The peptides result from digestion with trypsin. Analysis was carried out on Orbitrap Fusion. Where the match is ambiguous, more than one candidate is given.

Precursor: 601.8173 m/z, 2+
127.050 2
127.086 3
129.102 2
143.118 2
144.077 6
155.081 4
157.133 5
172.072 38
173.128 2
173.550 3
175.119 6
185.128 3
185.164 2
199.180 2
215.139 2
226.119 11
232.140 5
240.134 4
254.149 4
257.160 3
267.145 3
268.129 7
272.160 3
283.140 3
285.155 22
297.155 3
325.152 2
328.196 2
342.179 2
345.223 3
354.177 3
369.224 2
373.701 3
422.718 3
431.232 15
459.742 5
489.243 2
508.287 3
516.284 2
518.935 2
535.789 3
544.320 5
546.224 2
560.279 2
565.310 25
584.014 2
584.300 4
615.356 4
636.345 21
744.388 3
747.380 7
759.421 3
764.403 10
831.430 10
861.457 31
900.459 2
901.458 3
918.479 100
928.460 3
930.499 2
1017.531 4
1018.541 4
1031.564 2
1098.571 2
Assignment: NGIGPQAGYIGR
Confidence: near certain
Also possible: none
Modified residues: none; Chemical formula: C52H83N17O16; Precursor mass error: -0.3 ppm; Backbone bonds with an ion: 10 of 11; Precursor neutral mass: 1201.620 Da
Peaks accounted for: 918.479 y(9); 172.072 b(2); 861.457 y(8); 565.310 y(5); 285.155 b(3); 636.345 y(6); 431.232 y(8)++; 226.119 int PQ; 764.403 y(7); 268.129 b(3)-NH3; 747.380 y(7)-NH3; 175.119 y(1); 144.077 a(2); 232.140 y(2); 459.742 y(9)++; 155.081 int GP; 267.145 b(3)-H2O; 422.718 y(8)-NH3++; 127.086 int GP-CO; 283.140 int GPQ; 354.177 int GPQA; 345.223 y(3); 257.160 a(3); 508.287 y(4); 297.155 int PQA; 901.458 y(9)-NH3; 342.179 b(4); 325.152 b(4)-NH3; 516.284 y(10)++; 1031.564 y(10); 328.196 y(3)-NH3